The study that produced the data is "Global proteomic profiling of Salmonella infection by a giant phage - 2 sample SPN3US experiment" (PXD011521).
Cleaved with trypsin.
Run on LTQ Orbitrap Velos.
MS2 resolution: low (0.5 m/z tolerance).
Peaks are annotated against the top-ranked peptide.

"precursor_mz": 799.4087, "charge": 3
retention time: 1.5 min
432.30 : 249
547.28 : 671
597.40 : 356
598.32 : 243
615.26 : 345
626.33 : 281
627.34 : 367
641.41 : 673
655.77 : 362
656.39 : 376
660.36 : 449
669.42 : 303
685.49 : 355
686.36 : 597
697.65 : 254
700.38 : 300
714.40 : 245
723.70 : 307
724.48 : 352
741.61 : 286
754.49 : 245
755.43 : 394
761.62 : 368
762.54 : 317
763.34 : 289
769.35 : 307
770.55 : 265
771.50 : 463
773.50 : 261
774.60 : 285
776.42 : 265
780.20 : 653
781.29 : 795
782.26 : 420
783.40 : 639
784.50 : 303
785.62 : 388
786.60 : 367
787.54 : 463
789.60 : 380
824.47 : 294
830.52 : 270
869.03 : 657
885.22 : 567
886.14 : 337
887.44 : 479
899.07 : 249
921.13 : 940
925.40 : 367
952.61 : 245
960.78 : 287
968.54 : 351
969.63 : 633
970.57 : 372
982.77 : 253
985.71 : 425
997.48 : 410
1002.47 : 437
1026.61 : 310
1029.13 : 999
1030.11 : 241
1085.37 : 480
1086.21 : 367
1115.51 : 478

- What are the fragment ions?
  432.30  y4
547.28  y5
615.26  b5
641.41  b12(2+)
660.36  y6
686.36  b6
700.38  y14(2+)
755.43  b14(2+)
773.50  y7
830.52  y8
869.03  b17(2+)
887.44  y9
925.40  b18(2+)
997.48  b9
1002.47  y10
1026.61  b20(2+)
1085.37  y21(2+)
1115.51  y11

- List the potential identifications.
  {"QVC[+57.0215]NLADPVGQVIDGGLLDSGLR": "secure"}